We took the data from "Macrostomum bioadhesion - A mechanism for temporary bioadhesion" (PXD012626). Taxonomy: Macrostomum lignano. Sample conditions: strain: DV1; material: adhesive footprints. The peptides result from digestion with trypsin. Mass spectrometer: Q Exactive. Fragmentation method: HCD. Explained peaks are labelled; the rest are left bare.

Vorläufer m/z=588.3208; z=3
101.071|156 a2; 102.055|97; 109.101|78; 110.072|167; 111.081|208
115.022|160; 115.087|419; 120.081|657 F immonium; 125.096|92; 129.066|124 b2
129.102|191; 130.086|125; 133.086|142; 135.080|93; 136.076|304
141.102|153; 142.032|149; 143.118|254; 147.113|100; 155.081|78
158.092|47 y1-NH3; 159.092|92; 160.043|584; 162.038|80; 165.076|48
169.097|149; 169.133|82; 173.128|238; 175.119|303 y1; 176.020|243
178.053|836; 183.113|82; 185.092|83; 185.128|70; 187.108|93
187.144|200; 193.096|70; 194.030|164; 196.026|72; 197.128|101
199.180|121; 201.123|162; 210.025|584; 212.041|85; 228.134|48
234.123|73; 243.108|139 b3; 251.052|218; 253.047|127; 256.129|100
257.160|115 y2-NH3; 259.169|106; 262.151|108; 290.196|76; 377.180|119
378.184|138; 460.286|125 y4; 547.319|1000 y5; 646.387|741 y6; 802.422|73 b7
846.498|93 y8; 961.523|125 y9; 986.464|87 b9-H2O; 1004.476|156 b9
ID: AGNFNK[+57.0215]LDSIVSSVVR
Conf.: 0.40